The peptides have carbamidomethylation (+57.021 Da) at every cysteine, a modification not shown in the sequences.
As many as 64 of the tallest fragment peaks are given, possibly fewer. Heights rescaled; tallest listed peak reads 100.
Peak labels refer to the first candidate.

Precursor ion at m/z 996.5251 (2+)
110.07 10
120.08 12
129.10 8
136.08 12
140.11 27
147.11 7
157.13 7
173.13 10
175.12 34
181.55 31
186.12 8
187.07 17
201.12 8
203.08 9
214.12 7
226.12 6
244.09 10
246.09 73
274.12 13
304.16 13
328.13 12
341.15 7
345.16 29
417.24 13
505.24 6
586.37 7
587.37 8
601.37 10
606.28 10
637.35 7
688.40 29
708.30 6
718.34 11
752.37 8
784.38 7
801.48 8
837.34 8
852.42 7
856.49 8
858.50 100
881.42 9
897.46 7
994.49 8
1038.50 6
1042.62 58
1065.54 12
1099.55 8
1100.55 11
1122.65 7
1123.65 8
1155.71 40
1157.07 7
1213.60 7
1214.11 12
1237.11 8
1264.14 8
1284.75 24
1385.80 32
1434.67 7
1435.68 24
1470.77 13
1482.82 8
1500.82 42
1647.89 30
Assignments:
- 120.08: Imm-F
- 173.13: internal LS-CO
- 175.12: y1+
- 186.12: internal NV-CO
- 201.12: internal LS
- 214.12: internal NV
- 246.09: b2+
- 304.16: y2+
- 328.13: b3-NH3+
- 345.16: b3+
- 417.24: y3+
- 601.37: y4+
- 688.40: y5+
- 708.30: b6+
- 801.48: y6+
- 837.34: b7+
- 858.50: y7+
- 1042.62: y8+
- 1155.71: y9+
- 1284.75: y10+
- 1385.80: y11+
- 1482.82: y12-H2O+
- 1500.82: y12+
- 1647.89: y13+
Sequence: MNVFDTELK[Propionyl]GLSK[Propionyl]IER
Chance of being right: 0.90
Alternatives: nothing close
Modified residues: propionylation on K9 and propionylation on K13 | Formula: C88H146N22O28S | Precursor mass error: -2.1 ppm | Share of listed intensity explained: 60% | Bond coverage: 14 of 15 | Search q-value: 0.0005 | Protein: Sarcoplasmic/endoplasmic reticulum calcium ATPase 2 (ATP2A2, P16615) | Residues: 452-467 | Measured neutral mass: 1991.036 Da

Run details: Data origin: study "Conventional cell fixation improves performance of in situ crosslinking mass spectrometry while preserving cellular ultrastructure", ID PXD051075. The study's record names Escherichia coli and Homo sapiens. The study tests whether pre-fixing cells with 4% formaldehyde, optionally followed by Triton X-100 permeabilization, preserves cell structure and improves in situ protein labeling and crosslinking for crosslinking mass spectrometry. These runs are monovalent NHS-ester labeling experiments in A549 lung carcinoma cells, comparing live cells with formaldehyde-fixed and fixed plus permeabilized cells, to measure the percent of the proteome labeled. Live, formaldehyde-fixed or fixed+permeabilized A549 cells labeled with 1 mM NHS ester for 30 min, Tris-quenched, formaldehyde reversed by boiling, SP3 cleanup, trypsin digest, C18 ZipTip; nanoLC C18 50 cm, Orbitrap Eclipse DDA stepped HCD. Sample details: strain: A549; material: cells; treatment: 4% formaldehyde fixation; dose: 1 mM labeling reagent; time: 30 min labeling; medium: Ham's F-12K with 10% FBS. The peptides result from digestion with trypsin. The instrument in this experiment was Orbitrap Eclipse; ions were fragmented by HCD.